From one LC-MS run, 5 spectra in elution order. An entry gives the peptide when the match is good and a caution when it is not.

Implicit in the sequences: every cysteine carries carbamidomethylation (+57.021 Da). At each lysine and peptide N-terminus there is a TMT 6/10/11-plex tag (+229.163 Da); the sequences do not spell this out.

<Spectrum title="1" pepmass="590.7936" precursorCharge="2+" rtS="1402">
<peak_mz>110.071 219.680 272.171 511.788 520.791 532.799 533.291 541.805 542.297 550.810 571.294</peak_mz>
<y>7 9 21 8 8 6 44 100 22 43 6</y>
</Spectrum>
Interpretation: RGS(ph)NQGPR
Posterior probability: 0.90
Formula: C41[13C]4H79N17[15N]O17P | Theoretical neutral mass: 1179.5713 Da | From protein: Metabotropic glycine receptor (Gpr158, Q8C419) | Location: 237-244
Peak annotations:
m/z 272.171: y(2)
m/z 541.805: p-98^2
m/z 571.294: y(5)

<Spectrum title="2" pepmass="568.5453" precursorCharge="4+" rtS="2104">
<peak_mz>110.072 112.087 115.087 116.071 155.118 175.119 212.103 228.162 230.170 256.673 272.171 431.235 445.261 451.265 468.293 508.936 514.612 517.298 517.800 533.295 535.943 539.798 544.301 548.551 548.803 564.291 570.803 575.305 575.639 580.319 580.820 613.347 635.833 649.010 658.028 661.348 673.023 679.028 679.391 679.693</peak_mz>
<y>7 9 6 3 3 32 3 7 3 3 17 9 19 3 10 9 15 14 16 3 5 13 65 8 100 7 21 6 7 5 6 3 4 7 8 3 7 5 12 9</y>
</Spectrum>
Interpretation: GGTPAGSTRGS(ph)PTRPNPPVR
Posterior probability: 0.85
Competing matches: something else [0.15]
Formula: C89[13C]4H157N31[15N]O32P | Theoretical neutral mass: 2270.1484 Da | From protein: Dihydropyrimidinase-related protein 3 (Dpysl3, Q62188) | Location: 512-531
Peak annotations:
m/z 112.087: imm(R-17)
m/z 175.119: y(1)
m/z 230.170: intact tag
m/z 445.261: b(3)
m/z 451.265: y(4)-17
m/z 468.293: y(4)
m/z 517.298: y(9)^2
m/z 517.800: y(9)^2+i
m/z 564.291: p-17^4
m/z 570.803: b(11)-98^2
m/z 580.319: y(11)-98^2
m/z 580.820: y(11)-98^2+i
m/z 613.347: b(5)
m/z 679.391: y(6)

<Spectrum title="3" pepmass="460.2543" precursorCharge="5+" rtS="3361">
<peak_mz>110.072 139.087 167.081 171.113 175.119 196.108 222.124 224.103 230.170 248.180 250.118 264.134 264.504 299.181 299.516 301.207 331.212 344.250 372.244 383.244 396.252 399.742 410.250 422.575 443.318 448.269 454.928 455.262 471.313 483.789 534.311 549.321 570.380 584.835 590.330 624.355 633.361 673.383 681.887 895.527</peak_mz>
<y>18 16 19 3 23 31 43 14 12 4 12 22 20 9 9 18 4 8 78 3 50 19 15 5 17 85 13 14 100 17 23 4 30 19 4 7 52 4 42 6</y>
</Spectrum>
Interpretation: AAVVTS(ph)PPPTTAPHKER
Posterior probability: 0.90
Competing matches: AAVVT(ph)SPPPTTAPHKER [0.05]
Formula: C93[13C]8H168N25[15N]2O31P | Theoretical neutral mass: 2296.2346 Da | From protein: Alpha-adducin (Add1, Q9QYC0) | Location: 7-23
Peak annotations (first sequence):
m/z 110.072: imm(H)
m/z 171.113: AV internal
m/z 175.119: y(1)
m/z 230.170: intact tag
m/z 299.181: y(5)^3
m/z 299.516: y(5)^3+i
m/z 301.207: b(1)
m/z 331.212: y(3)^2
m/z 344.250: a(2)
m/z 372.244: b(2)
m/z 399.742: y(4)^2
m/z 422.575: y(9)^3
m/z 443.318: a(3)
m/z 448.269: y(5)^2
m/z 454.928: y(10)^3
m/z 455.262: y(10)^3+i
m/z 471.313: b(3)
m/z 483.789: y(6)^2
m/z 534.311: y(7)^2
m/z 570.380: b(4)
m/z 584.835: y(8)^2
m/z 624.355: y(9)-18^2
m/z 633.361: y(9)^2
m/z 681.887: y(10)^2
m/z 895.527: y(5)

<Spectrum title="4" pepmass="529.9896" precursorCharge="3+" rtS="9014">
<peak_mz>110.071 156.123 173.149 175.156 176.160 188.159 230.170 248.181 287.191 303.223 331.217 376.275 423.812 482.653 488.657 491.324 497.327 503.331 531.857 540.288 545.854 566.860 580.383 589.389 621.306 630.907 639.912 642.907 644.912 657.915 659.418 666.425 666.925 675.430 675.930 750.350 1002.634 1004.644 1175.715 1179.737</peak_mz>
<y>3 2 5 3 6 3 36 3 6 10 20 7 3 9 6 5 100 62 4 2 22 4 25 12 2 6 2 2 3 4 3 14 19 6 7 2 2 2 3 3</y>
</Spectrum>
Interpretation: TPS(ph)FLKK
Posterior probability: 0.85
Competing matches: something else [0.15]
Formula: C63[13C]12H126N12[15N]3O19P | Theoretical neutral mass: 1586.9406 Da
Peak annotations:
m/z 230.170: intact tag
m/z 303.223: a(1)
m/z 331.217: b(1)
m/z 376.275: y(1)
m/z 423.812: y(3)^2
m/z 497.327: p-98^3
m/z 531.857: y(5)-98^2
m/z 580.383: y(6)-98^2

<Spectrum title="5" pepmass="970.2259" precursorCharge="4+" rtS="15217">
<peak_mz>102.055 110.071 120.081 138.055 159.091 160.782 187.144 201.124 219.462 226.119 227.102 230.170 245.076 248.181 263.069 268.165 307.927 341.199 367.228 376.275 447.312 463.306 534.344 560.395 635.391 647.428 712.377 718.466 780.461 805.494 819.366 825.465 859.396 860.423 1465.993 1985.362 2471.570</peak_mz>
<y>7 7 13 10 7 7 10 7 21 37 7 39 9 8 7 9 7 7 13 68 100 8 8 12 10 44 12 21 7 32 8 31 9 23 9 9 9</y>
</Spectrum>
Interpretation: HLSNVSS(ph)TGSIDM(ox)VDS(ph)PQLATLADEVSASLAK
Posterior probability: 0.15
Competing matches: HLSNVS(ph)STGSIDM(ox)VDS(ph)PQLATLADEVSASLAK [0.10]; HLS(ph)NVSSTGSIDM(ox)VDS(ph)PQLATLADEVSASLAK [0.10]; HLSNVSSTGS(ph)IDM(ox)VDS(ph)PQLATLADEVSASLAK [0.10]; something else [0.55]
Peak annotations (first sequence):
m/z 102.055: imm(E)
m/z 110.071: imm(H)
m/z 201.124: LS internal
m/z 226.119: PQ internal
m/z 230.170: intact tag
m/z 245.076: DE internal
m/z 263.069: DM(ox) internal
m/z 341.199: b(4)^2
m/z 367.228: b(1)
m/z 376.275: y(1)
m/z 447.312: y(2)
m/z 560.395: y(3)
m/z 647.428: y(4)
m/z 718.466: y(5)
m/z 780.461: b(5)
m/z 805.494: y(6)
m/z 819.366: b(13)-17^2

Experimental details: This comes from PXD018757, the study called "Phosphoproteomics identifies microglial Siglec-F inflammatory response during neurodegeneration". Biological source: Mus musculus. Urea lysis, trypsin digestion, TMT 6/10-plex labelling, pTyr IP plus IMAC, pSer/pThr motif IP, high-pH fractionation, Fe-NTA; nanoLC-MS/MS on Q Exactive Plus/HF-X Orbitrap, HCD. Proteolytic enzyme: trypsin. Fragmentation was carried out by HCD.